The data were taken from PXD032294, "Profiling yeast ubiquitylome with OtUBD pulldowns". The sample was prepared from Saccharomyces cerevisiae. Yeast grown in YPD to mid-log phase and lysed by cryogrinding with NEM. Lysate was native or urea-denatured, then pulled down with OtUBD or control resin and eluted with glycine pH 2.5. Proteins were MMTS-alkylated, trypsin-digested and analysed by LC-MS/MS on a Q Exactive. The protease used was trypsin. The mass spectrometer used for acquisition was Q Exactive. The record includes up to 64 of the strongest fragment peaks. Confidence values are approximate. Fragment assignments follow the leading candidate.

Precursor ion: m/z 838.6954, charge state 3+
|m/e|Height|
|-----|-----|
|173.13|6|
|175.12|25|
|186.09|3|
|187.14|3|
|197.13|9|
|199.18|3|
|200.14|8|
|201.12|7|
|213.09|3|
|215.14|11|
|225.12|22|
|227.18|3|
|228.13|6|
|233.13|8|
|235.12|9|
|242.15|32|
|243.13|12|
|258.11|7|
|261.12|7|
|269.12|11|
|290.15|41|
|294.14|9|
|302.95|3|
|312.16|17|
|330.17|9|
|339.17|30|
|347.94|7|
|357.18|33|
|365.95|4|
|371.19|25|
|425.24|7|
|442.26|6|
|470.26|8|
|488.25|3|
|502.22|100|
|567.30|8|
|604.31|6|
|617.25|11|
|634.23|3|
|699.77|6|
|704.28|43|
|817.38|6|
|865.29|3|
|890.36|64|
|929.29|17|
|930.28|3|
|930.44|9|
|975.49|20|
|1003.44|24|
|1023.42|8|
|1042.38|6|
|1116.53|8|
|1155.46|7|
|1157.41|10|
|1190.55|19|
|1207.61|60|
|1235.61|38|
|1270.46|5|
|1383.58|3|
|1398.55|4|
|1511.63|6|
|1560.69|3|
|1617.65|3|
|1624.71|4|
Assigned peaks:
ion	m/z
y1 +R	175.12
y2 +D	290.15
y4 +PD	502.22
y5 +D	617.25
y6 +S	704.28
y7 +W	890.36
y8 +L	1003.44
y9 +L	1116.53
b2 +IQ	242.15
b3 +E	371.19
b4 +V	470.26
b12	1398.55
b12^2+	699.77
b13 +L	1511.63
b14 +L	1624.71
b2-17	225.12
a4	442.26
internal-VP	197.13
internal-LL-28	199.18
internal-DP	213.09
internal-LL	227.18
internal-PH	235.12
internal-QE	258.11
internal-QEV-18	339.17
internal-QEV	357.18
First choice: IQEVPHEGPM(+15.99)C(+45.99)DLLWSDPDDR, 99%
Molecular formula: C106H160N28O37S3; Calculated monoisotopic mass: 2513.0661 Da; Mass error: -0.7 ppm; Bonds covered: 11 of 20; Residues whose order the peaks leave open: I1-Q2, P5-D12, P18-D19